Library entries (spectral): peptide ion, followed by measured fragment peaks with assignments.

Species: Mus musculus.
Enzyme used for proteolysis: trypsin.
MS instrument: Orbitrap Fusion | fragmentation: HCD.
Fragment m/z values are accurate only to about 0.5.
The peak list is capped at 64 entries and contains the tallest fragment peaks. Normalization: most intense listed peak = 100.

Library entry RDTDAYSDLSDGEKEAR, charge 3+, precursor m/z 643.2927
129.12  28.0 <a1>
136.06  93.9 <imm(Y)>
147.06  12.9
156.97  100.0
166.03  16.8
175.15  15.4 <y1>
201.07  11.9
209.19  13.9
237.19  34.9
246.02  18.5 <y2>
291.99  22.3
293.16  18.1
345.09  33.6 <a3>
365.18  16.7
375.13  15.8 <y3>
386.50  11.5
395.96  7.6
397.11  7.3
402.77  13.7 <y7++ or y11+++>
446.12  28.8 <y8++>
462.74  14.1 <b8++>
475.45  15.9
480.41  17.6
488.16  24.5 <b4>
503.13  38.4 <y4 or y9++>
538.66  16.1
542.69  35.7
559.27  39.3 <b5>
593.08  14.6
594.26  38.9
634.63  16.4
635.43  22.5
637.39  43.3 <precursor-H2O+++>
689.32  39.8 <y6>
716.10  22.8
722.34  29.7 <b6>
740.28  21.3
767.38  13.6
770.47  18.2
785.44  13.3
804.39  25.0 <y7>
805.45  17.7
809.36  15.7 <b7>
814.31  44.7
891.45  54.6 <y8>
892.47  22.8 <y8 isotope>
907.36  13.3 <b8-NH3>
909.50  10.7
922.52  27.7
924.28  73.4 <b8>
925.32  51.7 <b8 isotope>
977.48  15.5
1004.44  6.1 <y9>
1005.45  7.8
1033.51  6.0
1038.31  5.4
1050.54  51.6
1084.52  7.3
1105.36  7.4
1106.62  6.4
1124.51  6.8 <b10>
1188.60  7.7 <y11-H2O>
1207.59  8.1
1239.65  6.9 <b11>
Chance of being right: 99%

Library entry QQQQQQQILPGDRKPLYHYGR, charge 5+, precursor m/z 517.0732
129.03  17.3
136.15  9.0 <imm(Y)>
157.01  32.8 <y1-H2O>
175.15  7.2 <y1>
185.19  5.7
199.25  7.4
214.14  6.2 <y2-H2O>
223.14  6.0
239.16  9.3 <b2-H2O>
240.06  25.2 <b2-NH3>
257.13  14.7 <b2>
266.74  8.4 <y4++>
321.29  9.3 <b5++>
341.18  8.3
351.14  8.8
367.24  8.6 <b3-H2O>
368.11  11.3 <b3-NH3>
385.16  10.8 <b3>
402.19  7.1
453.36  7.1 <y7++>
481.43  14.7
487.08  96.8 <y12+++>
491.30  9.6
495.34  8.1 <b4-H2O>
507.93  18.6
524.87  21.8 <y13+++>
590.25  11.2
599.40  16.2
615.34  9.4
641.40  15.6 <b5>
642.30  11.1
644.28  12.3
672.22  9.7
681.53  9.7 <y11++>
704.39  5.7
721.50  11.8
730.06  100.0 <y12++>
730.93  17.9
746.44  5.5
786.71  34.2 <y13++>
803.32  7.0
804.40  4.6
808.53  3.8 <y6>
817.48  5.9
842.71  5.2
843.49  5.5
905.44  8.0 <y7>
906.44  4.3 <y7 isotope>
907.56  3.5
908.38  2.6
928.45  3.5
934.46  1.7
1033.66  2.2 <y8>
1034.56  2.6
1035.51  2.5
1062.22  1.0
1063.36  1.1
Chance of being right: 99%